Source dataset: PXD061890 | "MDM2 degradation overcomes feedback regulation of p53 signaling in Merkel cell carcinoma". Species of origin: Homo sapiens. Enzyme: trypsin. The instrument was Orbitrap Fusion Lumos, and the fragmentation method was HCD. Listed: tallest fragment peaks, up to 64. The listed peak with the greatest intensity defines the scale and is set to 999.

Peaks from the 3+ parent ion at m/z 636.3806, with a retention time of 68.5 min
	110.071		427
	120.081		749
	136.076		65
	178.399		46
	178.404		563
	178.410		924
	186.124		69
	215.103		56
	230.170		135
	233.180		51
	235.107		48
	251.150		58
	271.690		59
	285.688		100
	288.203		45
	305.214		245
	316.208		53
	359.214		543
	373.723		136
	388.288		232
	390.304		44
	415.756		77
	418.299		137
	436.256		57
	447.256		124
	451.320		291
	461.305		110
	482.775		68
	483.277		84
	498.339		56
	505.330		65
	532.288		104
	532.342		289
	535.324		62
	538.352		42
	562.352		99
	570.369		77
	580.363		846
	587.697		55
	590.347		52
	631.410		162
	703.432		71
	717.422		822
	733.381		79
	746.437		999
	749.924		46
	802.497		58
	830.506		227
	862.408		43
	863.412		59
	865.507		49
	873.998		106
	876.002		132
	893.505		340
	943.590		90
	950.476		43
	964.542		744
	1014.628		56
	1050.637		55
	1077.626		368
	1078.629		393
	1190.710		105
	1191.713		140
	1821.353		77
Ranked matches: {"[+304.2071]-LNVDFALIHK[+304.2071]E": "99%"}
Modifications: a TMTpro tag on the N-terminus and a TMTpro tag on K10
Chemical formula: C76[13C]14H145N17[15N]4O23
Precursor mass error: +1.4 ppm
Share of listed intensity explained: 65%
Cleavages seen: 9 of 10
Termini: one end was not made by the enzyme
Peak assignments:
	110.071		427 "immonium H"
	120.081		749 "immonium F"
	136.076		65 "?"
	178.399		46 "?"
	178.404		563 "?"
	178.410		924 "?"
	186.124		69 "?"
	215.103		56 "internal-VD"
	230.170		135 "?"
	233.180		51 "?"
	235.107		48 "?"
	251.150		58 "internal-IH"
	271.690		59 "?"
	285.688		100 "?"
	288.203		45 "?"
	305.214		245 "tag ion"
	316.208		53 "?"
	359.214		543 "y3^2"
	373.723		136 "?"
	388.288		232 "?"
	390.304		44 "a1"
	415.756		77 "y4^2"
	418.299		137 "b1"
	436.256		57 "?"
	447.256		124 "?"
	451.320		291 "?"
	461.305		110 "?"
	482.775		68 "?"
	483.277		84 "?"
	498.339		56 "?"
	505.330		65 "?"
	532.288		104 "?"
	532.342		289 "b2"
	535.324		62 "?"
	538.352		42 "?"
	562.352		99 "y2-H2O"
	570.369		77 "internal-HK[+304.2071]"
	580.363		846 "y2"
	587.697		55 "?"
	590.347		52 "?"
	631.410		162 "b3"
	703.432		71 "?"
	717.422		822 "y3"
	733.381		79 "?"
	746.437		999 "b4"
	749.924		46 "?"
	802.497		58 "?"
	830.506		227 "y4"
	862.408		43 "?"
	863.412		59 "?"
	865.507		49 "a5"
	873.998		106 "?"
	876.002		132 "?"
	893.505		340 "b5"
	943.590		90 "y5"
	950.476		43 "?"
	964.542		744 "b6"
	1014.628		56 "y6"
	1050.637		55 "?"
	1077.626		368 "b7"
	1078.629		393 "b7 13C"
	1190.710		105 "b8"
	1191.713		140 "b8 13C"
	1821.353		77 "?"